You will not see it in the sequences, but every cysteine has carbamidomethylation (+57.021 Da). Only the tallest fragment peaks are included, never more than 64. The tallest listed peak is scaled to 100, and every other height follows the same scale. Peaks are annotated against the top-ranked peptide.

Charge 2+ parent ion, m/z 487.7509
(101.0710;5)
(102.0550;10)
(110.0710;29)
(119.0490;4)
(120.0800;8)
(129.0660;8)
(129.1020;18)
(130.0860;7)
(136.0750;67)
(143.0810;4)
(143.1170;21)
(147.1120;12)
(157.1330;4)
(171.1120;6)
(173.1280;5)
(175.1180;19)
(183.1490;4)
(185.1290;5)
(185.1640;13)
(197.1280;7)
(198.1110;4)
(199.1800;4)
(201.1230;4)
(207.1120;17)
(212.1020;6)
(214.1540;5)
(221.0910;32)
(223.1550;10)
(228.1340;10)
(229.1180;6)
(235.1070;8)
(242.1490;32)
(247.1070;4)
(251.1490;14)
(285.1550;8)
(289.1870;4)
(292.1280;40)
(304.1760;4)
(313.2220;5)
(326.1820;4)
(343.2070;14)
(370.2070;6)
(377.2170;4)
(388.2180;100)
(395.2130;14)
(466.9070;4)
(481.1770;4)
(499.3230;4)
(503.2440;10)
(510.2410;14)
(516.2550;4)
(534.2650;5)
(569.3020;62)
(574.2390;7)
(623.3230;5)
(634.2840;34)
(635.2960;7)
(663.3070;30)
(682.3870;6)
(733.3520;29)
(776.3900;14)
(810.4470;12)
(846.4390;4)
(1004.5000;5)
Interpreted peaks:
y1	147.11
y4	388.22
y5	503.24
y6	634.28
y7	733.35
y8	846.44
b2	129.07
b3	242.15
y1-H2O	129.10
y1-NH3	130.09
y4-H2O	370.21
a2	101.07
a3	214.15
Top candidate: AGLVMDPGSK [confident, 99%]
Mods: none
Elemental formula: C41H71N11O14S
Theoretical neutral mass: 973.4903 Da
Precursor mass error: -3.1 ppm
Share of listed intensity explained: 31%
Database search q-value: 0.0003
Protein: Mce-family protein Mce1A (mce1A, Q79FZ9)
Residues: 54-63
Protein's organism: Mycobacterium tuberculosis
Precursor neutral mass: 973.487 Da
Another precursor seems to contribute: RFETELLDHM(ox)R [z=3] - y1 175.12, b2 304.18, b4 534.27, y4 574.24, b5 663.31, b6 776.39, b8 1004.50

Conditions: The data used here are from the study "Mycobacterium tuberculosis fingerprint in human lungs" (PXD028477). Species in the dataset: Homo sapiens and Mycobacterium tuberculosis H37Rv. Proteins were digested with trypsin. What were the spectra measured on? Q Exactive HF-X.